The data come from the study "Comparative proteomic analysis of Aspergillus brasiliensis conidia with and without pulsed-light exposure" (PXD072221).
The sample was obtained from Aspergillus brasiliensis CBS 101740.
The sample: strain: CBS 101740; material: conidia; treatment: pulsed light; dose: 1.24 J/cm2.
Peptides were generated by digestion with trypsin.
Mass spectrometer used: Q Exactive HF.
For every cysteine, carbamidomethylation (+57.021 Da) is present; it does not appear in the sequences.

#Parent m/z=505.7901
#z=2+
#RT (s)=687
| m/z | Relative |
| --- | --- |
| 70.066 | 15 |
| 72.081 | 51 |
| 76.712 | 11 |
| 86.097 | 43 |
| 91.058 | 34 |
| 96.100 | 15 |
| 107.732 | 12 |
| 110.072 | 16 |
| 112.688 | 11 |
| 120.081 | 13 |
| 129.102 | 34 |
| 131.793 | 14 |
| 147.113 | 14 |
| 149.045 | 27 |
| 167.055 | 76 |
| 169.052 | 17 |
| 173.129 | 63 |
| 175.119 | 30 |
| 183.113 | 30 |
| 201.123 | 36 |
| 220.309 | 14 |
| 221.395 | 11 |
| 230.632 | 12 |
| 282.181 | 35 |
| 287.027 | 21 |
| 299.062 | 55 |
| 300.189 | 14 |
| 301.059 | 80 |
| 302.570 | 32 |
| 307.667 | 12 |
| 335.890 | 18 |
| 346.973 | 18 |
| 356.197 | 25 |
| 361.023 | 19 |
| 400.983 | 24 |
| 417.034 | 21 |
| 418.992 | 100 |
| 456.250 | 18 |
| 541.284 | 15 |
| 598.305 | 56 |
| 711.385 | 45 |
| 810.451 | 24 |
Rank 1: VTVLGHTQR (0.99)
Modifications: none; Elemental formula: C43H75N15O13; Calculated monoisotopic mass: 1009.5669 Da; Protein's organism: Aspergillus brasiliensis; Order not fixed by the main ion series: H6-Q8
Fragment annotation: 72.081 immonium V | 86.097 immonium L/I | 110.072 immonium H | 173.129 a(2) | 175.119 y(1) | 183.113 b(2)-H2O | 201.123 b(2) | 282.181 b(3)-H2O | 300.189 b(3) | 356.197 y(6)++ | 456.250 y(8)++ | 541.284 y(4) | 598.305 y(5) | 711.385 y(6) | 810.451 y(7)